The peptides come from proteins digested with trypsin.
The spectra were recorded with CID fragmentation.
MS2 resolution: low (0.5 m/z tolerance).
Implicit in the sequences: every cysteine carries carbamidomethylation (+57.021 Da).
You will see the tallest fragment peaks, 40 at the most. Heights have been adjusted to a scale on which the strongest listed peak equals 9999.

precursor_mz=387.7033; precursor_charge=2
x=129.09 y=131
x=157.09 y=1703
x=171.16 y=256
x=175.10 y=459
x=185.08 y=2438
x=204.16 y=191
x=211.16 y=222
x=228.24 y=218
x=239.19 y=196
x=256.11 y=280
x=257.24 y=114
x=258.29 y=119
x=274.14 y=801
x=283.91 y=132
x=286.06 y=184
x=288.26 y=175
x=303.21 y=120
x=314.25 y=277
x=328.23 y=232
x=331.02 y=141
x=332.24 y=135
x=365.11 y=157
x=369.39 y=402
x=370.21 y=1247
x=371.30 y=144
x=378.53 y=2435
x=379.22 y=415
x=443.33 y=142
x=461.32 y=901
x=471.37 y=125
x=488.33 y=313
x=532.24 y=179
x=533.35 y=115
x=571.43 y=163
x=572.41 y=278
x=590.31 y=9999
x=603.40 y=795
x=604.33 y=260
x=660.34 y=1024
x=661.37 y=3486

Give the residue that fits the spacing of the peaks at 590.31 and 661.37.
The gap comes to 71.06. The residue that fits is alanine (A), residue mass 71.04.

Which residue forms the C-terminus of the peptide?
Lysine [K].

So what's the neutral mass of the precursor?
M = (m/z − 1.00728) × 2 = 773.392 Da.

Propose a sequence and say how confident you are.
IAEEQGK
Probability correct: 99%

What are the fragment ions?
157.09 → a2
185.08 → b2
378.53 → parent-H2O++
461.32 → y4
572.41 → y5-H2O
590.31 → y5
661.37 → y6

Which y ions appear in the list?
y4, y5 and y6.

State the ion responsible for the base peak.
m/z 590.31 = y5; the last 5 residues (EEQGK), charge 1+.

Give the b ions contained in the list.
b2.